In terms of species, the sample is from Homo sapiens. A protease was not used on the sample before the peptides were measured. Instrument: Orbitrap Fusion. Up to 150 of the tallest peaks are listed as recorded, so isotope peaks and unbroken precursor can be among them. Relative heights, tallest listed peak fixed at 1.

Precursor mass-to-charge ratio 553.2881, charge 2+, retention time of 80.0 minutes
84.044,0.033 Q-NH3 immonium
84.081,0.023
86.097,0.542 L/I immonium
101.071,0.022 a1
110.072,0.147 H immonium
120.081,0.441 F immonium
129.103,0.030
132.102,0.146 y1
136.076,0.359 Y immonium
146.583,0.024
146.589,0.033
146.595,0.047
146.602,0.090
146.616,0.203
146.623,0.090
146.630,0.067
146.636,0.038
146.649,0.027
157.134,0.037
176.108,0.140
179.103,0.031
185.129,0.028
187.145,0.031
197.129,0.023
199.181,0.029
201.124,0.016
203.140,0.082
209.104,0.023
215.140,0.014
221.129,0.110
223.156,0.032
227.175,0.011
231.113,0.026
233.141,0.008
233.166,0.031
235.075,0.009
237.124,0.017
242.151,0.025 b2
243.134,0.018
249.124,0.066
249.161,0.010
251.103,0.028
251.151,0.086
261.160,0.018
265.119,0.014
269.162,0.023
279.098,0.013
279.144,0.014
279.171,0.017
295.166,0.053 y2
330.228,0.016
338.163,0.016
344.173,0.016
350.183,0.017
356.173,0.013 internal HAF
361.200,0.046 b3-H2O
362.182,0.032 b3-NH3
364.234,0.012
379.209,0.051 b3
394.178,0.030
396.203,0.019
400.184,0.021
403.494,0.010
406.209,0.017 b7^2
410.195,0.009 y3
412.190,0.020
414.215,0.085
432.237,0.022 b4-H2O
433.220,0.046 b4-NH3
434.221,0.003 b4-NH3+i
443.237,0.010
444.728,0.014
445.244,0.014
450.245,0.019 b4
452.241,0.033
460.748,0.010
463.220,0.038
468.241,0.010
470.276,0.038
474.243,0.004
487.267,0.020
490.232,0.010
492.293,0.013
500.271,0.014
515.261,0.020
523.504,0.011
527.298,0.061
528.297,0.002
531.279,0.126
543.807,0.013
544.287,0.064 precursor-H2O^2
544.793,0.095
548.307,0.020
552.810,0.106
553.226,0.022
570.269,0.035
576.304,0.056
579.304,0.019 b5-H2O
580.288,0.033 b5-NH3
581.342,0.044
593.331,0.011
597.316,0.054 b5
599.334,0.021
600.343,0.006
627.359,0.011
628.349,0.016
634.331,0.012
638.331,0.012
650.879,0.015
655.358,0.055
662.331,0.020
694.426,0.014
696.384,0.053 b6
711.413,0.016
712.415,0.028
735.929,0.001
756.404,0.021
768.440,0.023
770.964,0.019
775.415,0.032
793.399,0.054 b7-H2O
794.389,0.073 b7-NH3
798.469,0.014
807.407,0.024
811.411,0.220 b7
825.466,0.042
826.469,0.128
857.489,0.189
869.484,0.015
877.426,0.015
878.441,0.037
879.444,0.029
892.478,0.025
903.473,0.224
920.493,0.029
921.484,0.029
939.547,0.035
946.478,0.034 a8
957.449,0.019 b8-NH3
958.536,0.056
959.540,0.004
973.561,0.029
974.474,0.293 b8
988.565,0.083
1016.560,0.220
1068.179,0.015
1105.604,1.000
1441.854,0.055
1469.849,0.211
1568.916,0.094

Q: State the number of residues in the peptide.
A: Residue count: 9.

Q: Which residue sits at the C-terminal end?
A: Leucine or isoleucine, written L/I.

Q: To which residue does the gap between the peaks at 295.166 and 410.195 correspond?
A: Spacing 115.029 -> aspartate (D), residue mass 115.027.

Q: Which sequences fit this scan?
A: QIHAFVDYL
Confidence in the match: 0.99

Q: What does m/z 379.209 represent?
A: At m/z 379.209 the ion is b3, which denotes the first 3 residues (QIH), charge 1+.

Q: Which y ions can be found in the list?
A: y1, y2 and y3.

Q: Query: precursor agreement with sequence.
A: Calculated m/z: 553.2875; error: +1.1 ppm.